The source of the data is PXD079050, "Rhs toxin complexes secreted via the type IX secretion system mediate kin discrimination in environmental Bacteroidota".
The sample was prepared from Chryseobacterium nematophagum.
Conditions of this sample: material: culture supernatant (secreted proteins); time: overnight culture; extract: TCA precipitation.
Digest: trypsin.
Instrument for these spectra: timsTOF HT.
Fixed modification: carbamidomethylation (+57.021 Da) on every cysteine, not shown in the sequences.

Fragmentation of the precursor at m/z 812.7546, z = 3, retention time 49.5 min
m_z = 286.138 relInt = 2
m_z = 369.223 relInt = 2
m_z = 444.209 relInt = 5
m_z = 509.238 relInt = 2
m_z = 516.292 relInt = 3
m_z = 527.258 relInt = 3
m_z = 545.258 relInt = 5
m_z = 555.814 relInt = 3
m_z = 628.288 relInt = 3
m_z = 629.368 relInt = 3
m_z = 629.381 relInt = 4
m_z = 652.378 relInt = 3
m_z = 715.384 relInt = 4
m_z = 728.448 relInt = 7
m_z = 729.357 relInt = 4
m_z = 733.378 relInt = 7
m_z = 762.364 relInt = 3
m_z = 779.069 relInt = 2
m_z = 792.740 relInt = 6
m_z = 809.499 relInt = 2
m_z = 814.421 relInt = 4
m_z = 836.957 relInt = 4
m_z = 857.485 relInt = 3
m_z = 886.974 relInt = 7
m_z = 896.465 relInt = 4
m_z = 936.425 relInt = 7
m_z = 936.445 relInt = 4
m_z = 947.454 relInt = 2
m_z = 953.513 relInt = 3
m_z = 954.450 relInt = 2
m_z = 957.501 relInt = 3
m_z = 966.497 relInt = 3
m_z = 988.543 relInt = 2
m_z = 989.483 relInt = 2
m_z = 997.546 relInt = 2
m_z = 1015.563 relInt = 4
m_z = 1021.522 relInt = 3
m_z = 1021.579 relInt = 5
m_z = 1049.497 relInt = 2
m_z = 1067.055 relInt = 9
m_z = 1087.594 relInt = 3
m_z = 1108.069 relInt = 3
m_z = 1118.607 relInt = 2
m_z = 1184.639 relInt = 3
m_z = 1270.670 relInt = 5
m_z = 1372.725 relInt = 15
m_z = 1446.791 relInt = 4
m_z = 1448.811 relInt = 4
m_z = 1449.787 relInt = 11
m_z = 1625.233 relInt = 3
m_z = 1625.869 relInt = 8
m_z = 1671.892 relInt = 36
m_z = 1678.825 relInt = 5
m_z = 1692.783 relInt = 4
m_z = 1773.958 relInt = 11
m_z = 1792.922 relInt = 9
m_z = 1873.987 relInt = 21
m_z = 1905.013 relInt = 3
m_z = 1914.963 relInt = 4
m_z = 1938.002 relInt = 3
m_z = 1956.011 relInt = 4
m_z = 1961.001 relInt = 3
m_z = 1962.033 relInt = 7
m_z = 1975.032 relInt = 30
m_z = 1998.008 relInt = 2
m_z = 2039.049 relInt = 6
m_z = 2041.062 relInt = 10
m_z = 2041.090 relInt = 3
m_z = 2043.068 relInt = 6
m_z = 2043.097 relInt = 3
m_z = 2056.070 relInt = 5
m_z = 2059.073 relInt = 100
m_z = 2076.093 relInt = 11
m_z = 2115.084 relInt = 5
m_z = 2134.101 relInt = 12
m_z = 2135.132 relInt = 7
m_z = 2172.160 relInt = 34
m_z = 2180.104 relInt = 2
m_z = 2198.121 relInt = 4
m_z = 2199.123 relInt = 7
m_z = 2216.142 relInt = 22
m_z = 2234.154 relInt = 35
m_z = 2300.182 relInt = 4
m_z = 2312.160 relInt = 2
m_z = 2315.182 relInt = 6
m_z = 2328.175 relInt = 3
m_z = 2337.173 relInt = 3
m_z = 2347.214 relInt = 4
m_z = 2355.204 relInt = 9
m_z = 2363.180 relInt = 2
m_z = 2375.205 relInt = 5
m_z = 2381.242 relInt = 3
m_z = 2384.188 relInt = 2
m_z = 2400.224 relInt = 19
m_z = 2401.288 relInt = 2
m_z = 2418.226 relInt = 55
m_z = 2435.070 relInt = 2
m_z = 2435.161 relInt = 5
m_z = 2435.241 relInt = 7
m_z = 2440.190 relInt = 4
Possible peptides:
* TTTGTTTTPGAYVYPDRFFVLK [0.99]
Modified residues: none
Share of listed intensity explained: 40%
Bond coverage: 12 of 21
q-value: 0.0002
Protein: HmuY protein (D1632_13140, A0A3M7L735)
Protein's organism: Chryseobacterium nematophagum
Matched peaks:
mz,ion
286.138,b3-H2O
444.209,b5-H2O
545.258,b6-H2O
715.384,y11-NH3^2+
779.069,y21^3+
809.499,y6
886.974,y15^2+
1021.579,y8
1067.055,y19^2+
1184.639,y9
1446.791,y11
1671.892,y14
1873.987,y16
1975.032,y17
2059.073,y18-NH3
2076.093,y18
2115.084,y19-H2O
2216.142,y20-H2O
2234.154,y20
Likely also present: FLLPGIIDDQVHFREPGLTHK, charge 3, m/z 811.45; its peaks: y6 652.378, y14 1678.825, y17 1962.033, y19 2172.160